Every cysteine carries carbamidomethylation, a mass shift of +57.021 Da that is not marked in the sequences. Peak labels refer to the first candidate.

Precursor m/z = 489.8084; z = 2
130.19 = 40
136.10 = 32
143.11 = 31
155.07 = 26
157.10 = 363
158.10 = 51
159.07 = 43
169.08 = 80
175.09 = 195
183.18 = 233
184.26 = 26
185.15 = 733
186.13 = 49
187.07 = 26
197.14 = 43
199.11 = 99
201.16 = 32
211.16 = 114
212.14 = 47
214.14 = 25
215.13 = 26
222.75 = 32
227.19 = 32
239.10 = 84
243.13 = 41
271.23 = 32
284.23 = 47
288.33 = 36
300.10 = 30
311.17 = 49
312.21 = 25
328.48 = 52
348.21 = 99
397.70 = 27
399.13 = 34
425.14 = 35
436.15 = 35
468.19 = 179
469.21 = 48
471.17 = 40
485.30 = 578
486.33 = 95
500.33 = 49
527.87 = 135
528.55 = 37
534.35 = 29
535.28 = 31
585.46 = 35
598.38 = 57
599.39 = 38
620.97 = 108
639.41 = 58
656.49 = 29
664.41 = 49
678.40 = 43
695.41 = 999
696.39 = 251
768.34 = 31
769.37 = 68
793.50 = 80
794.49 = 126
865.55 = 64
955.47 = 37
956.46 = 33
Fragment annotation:
175.09: y1 +R
485.30: y4 +PNV
243.13: y4^2+
598.38: y5 +I
695.41: y6 +P
348.21: y6^2+
794.49: y7 +V
865.55: y8 +A
185.15: b2 +IA
284.23: b3 +V
468.19: y4-17
678.40: y6-17
157.10: a2
469.21: y4-17 M+1
486.33: y4 M+1
696.39: y6 M+1
Suggested sequence: IAVPIPNVR
Probability: 99%
Monoisotopic mass: 977.6022 Da; Precursor mass error: +0.0 ppm; Bonds covered: 6 of 8; Source protein: Aminotransferase class-III (MSMEG_5211, A0R2R8); Residues: 96-104; Neutral mass: 977.602 Da; Order not fixed by the main ion series: P6-V8

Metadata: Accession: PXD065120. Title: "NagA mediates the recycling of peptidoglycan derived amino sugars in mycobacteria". The sample was prepared from Mycolicibacterium smegmatis. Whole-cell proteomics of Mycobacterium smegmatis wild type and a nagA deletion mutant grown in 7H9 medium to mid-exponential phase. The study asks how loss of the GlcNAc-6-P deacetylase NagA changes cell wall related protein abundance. Recorded for this sample: material: whole cells; medium: Middlebrook 7H9; time: mid-exponential phase (OD600 0.8); genotype: nagA deletion mutant. Proteolytic enzyme: trypsin. The instrument was Orbitrap Fusion. Low-resolution MS/MS; allow 0.5 m/z on fragment masses.